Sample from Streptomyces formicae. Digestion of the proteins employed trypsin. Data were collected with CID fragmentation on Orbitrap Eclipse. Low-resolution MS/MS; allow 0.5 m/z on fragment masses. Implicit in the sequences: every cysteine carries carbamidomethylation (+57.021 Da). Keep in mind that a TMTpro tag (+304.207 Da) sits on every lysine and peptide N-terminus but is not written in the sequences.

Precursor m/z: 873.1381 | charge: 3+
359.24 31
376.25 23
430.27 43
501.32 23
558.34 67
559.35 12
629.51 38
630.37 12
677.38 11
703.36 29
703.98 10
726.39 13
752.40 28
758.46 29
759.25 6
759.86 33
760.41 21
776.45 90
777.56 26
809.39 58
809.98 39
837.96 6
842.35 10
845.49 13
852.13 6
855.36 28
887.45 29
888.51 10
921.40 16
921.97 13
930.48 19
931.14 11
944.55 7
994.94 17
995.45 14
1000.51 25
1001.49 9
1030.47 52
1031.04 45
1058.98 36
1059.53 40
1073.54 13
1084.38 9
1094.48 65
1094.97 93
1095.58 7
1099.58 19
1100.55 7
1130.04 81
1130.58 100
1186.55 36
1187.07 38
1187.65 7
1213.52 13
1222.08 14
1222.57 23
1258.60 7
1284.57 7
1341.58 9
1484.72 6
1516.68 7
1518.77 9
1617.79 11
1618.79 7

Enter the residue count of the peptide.
Number of residues: 24.

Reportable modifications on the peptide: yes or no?
Yes. To be listed: oxidation on M12.

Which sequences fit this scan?
APGFVPAEGGAM(ox)IVLEEAGAALAR - very strong

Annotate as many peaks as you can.
359.24 y3
376.25 b1
430.27 y4
501.32 y5
558.34 y6
559.35 y6 iso1
629.51 y7
630.37 y7 iso1
677.38 b4
703.36 b12²⁺
758.46 y8 or b5-H2O
759.86 b13²⁺
776.45 b5
777.56 b5 iso1
809.39 b14²⁺
845.49 a6
887.45 y9
888.51 y9 iso1
921.40 y19²⁺ or b16-H2O²⁺
930.48 b16²⁺
944.55 b7
994.94 b17²⁺
1000.51 y10
1001.49 y10 iso1
1030.47 b18²⁺
1059.53 b19²⁺
1073.54 b8
1094.97 b20²⁺
1099.58 y11
1100.55 y11 iso1
1130.04 b21²⁺
1130.58 b9
1187.07 b22²⁺
1187.65 b10
1222.57 b23²⁺
1258.60 b11
1518.77 b13
1617.79 b14
1618.79 b14 iso1

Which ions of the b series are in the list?
b1, b4, b5, b7, b8, b9, b10, b11, b12, b13, b14, b16, b17, b18, b19, b20, b21, b22 and b23.

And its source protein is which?
Polyketide chain length factor (KY5_6668c, A0A291QJK1), residues 224 to 247.

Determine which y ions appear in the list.
y3, y4, y5, y6, y7, y9, y10 and y11.

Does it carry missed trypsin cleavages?
None.